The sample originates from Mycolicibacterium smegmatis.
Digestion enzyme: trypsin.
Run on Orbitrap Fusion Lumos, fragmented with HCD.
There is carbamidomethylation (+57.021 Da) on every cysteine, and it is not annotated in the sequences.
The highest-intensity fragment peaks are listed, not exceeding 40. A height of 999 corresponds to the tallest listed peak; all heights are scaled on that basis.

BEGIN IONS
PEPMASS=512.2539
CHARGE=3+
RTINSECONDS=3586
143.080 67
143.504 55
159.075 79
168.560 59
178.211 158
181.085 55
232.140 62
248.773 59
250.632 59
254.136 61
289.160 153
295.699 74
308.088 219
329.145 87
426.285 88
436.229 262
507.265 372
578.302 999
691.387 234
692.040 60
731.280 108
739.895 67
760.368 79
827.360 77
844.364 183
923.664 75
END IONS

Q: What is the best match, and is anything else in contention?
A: ADSEAEQLIAAFGGR, probability 99%

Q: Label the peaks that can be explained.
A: y2+ = 232.140 | y3+ = 289.160 | y4+ = 436.229 | y5+ = 507.265 | y5++ = 254.136 | y6+ = 578.302 | y7+ = 691.387 | b7+ = 731.280 | b8+ = 844.364 | a2+ = 159.075 | int AA = 143.080 | int AEQ = 329.145

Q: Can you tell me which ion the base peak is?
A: Peak m/z 578.302 -> y6+: the last 6 residues (AAFGGR), charge 1+.

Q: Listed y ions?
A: y2, y3, y4, y5, y6 and y7.

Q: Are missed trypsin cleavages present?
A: No missed cleavages.